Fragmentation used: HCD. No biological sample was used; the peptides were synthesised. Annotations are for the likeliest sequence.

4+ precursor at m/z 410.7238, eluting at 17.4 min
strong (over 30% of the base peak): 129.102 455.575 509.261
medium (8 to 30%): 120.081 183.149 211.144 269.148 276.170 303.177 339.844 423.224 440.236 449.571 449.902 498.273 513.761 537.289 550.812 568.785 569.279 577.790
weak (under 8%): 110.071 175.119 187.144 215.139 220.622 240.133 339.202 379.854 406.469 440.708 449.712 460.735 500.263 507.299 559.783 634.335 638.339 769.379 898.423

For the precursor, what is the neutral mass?
Subtract 1.00728 from the m/z and multiply the result by 4: 1638.866 Da.

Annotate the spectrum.
y1 (175.119), y3 (303.177), y4 (440.236), y4++ (220.622), y5 (537.289), y5++ (269.148), y6 (638.339), y7 (769.379), y8 (898.423), y8++ (449.712), y9++ (513.761), y10++ (577.790), y11++ (634.335), y11+++ (423.224), y12+++ (455.575), y13+++ (498.273), b2 (276.170), y8-H2O++ (440.708), y10-H2O++ (568.785), y10-NH3++ (569.279), prec-NH3++++ (406.469), PI-CO internal (183.149), PI internal (211.144), PIQ internal (339.202), H immonium (110.071), F immonium (120.081)

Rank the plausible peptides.
FKPIQKEMTPHAGR (almost certain, 99%)